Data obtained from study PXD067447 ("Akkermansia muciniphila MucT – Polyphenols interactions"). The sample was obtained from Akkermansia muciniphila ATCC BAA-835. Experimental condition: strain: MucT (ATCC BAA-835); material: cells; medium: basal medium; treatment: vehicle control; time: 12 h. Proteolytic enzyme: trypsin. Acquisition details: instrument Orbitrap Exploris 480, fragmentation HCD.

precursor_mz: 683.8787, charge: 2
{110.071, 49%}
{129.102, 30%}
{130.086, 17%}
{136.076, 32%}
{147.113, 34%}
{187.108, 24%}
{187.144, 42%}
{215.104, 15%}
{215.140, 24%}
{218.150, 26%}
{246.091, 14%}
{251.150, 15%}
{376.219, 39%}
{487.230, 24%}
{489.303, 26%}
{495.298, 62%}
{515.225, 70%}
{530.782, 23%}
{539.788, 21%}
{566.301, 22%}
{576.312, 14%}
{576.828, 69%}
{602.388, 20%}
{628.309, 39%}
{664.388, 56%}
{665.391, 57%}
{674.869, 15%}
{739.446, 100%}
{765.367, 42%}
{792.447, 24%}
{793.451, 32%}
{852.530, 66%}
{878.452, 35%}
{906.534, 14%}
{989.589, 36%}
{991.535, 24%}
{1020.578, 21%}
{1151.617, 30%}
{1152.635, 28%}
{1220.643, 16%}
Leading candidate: DVYHIHIISAAK [0.99]
PTMs: none
Calculated monoisotopic mass: 1365.7405 Da
Matched intensity: 74%
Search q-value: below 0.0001
Protein: Uncharacterized protein (Amuc_0513, B2UNY1)
Location: 722-733
Taxon: Akkermansia muciniphila
Observed mass: 1365.743 Da
Marked peaks: 110.071: H immonium, 129.102: y1-18, 130.086: y1-17, 136.076: Y immonium, 147.113: y1, 187.108: a2, 215.104: b2, 218.150: y2, 251.150: internal HI, 376.219: y4, 487.230: a4, 489.303: y5, 495.298: y9^2, 515.225: b4, 530.782: b9-18^2, 539.788: b9^2, 566.301: b10-18^2, 576.828: y10^2, 602.388: y6, 628.309: b5, 674.869: p-18^2, 739.446: y7, 765.367: b6, 852.530: y8, 878.452: b7, 989.589: y9, 991.535: b8, 1220.643: b11